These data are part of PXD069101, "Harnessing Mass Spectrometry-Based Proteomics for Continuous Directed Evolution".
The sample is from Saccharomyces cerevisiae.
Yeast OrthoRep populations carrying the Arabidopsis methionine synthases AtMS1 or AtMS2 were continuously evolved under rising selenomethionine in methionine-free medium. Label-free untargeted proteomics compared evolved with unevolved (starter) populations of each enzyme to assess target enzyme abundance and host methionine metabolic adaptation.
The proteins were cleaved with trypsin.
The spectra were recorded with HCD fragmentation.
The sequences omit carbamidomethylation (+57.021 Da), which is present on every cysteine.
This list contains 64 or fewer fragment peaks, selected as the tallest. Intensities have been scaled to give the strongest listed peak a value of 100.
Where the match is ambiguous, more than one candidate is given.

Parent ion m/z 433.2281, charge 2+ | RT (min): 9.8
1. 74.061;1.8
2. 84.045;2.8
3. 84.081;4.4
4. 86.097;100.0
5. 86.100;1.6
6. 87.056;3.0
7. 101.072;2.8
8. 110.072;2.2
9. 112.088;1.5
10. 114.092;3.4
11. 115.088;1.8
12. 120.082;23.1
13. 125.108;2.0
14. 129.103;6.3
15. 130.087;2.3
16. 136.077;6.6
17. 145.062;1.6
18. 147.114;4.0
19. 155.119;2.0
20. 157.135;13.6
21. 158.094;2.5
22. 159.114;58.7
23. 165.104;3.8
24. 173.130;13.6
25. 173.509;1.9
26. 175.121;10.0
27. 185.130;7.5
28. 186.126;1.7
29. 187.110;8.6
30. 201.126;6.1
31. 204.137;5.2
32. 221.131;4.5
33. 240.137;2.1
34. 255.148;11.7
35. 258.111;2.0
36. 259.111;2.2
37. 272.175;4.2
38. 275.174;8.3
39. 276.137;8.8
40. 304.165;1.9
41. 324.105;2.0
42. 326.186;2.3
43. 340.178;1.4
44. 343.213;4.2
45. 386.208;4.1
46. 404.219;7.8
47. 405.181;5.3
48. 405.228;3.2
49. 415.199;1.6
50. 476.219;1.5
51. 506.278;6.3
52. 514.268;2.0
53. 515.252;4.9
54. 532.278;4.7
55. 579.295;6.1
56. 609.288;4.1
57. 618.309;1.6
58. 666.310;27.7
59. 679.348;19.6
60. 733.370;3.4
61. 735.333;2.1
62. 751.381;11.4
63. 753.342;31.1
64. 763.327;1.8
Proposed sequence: SVFQEAGK
Probability: 99%
Chemical formula: C38H60N10O13
Calculated monoisotopic mass: 864.4341 Da
Intensity explained: 35%
From protein: Regulation of enolase protein 1 (REE1, P40893)
Position in protein: 20-27
Neutral mass: 864.442 Da
Identified fragments:
a2	159.11
imm. F	120.08
y6	679.35
b2	187.11
y3	275.17
y4	404.22
y1-H2O	129.10
internal-FQE	405.18
y2	204.14
y5-NH3	515.25
y5	532.28
imm. K-NH3	84.08
y4-H2O	386.21
y1	147.11
imm. Q	101.07
imm. E-H2O	84.05
y1-NH3	130.09
y5-H2O	514.27
internal-EAG	258.11
y2-H2O	186.13
internal-FQEA	476.22
y6++	340.18